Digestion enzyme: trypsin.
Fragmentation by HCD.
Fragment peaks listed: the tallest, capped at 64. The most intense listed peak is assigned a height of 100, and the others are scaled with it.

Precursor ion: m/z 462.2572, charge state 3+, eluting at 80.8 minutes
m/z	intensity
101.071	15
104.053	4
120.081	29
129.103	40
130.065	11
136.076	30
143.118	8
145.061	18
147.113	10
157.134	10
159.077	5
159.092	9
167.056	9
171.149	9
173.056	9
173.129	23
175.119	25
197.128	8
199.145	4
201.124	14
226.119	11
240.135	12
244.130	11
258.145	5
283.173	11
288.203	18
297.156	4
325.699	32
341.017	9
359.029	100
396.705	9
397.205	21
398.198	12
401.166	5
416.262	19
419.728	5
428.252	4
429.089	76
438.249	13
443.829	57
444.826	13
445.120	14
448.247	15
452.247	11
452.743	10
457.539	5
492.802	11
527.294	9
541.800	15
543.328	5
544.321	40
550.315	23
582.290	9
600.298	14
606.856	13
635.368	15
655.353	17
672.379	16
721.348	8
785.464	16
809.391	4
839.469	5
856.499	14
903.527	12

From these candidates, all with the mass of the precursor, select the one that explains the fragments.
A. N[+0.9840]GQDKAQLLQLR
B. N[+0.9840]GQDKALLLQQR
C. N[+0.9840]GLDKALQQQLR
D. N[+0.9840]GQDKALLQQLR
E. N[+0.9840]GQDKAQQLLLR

Choose C, N[+0.9840]GLDKALQQQLR. The b and y ions that match come to 6 for A, 6 for B, 14 for C, 7 for D and 5 for E.

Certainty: firm, 99%
Peak assignments: 544.321 [y_4]; 175.119 [y_1]; 550.315 [y_9++]; 416.262 [y_3]; 145.061 [a_2]; 288.203 [y_2]; 655.353 [y_5-NH3]; 672.379 [y_5]; 785.464 [y_6]; 635.368 [y_11++]; 101.071 [imm. Q]; 541.800 [y_9-NH3++]; 856.499 [y_7]; 600.298 [b_6]; 606.856 [y_10++]; 492.802 [y_8++]; 582.290 [b_6-H2O]; 527.294 [y_4-NH3]; 173.056 [b_2]; 258.145 [a_3]; 839.469 [y_7-NH3]; 401.166 [b_4]; 428.252 [LDKA internal]